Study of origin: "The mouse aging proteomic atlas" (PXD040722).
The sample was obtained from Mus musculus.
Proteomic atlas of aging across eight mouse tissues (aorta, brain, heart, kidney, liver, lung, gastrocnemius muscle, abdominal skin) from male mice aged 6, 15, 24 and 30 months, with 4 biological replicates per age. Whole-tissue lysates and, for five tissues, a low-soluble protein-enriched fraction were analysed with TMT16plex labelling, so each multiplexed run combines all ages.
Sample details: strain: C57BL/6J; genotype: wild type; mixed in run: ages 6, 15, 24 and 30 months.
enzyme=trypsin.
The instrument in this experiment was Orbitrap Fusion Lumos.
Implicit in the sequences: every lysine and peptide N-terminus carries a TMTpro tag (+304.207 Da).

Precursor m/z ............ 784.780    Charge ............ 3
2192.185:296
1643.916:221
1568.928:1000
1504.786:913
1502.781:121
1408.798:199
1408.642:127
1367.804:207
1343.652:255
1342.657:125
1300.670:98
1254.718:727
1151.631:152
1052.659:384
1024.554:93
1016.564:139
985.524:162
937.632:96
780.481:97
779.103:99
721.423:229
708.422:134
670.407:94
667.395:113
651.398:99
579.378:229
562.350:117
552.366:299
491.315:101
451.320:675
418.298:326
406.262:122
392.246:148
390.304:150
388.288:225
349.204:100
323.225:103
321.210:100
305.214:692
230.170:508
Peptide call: TKVDSDLYNEQK - 99%
Modifications: only the fixed ones
Formula: C85[13C]21H173N19[15N]6O33
Bond coverage: 8 of 11
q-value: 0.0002
Protein: Interferon gamma inducible protein 47 (Ifi47, Q99M59)
Species: Mus musculus
Order not fixed by the main ion series: K2-V3, S5-D6, Y8-N9
Fragment matches: {"y1+": 451.320, "y2+": 579.378, "y3+": 708.422, "y5+": 985.524, "y8+": 1300.670, "b1+": 406.262, "b3+": 937.632, "b4+": 1052.659, "b6+": 1254.718, "b7+": 1367.804, "y2-NH3+": 562.350, "parent-NH3+++": 779.103, "tag ion": 305.214}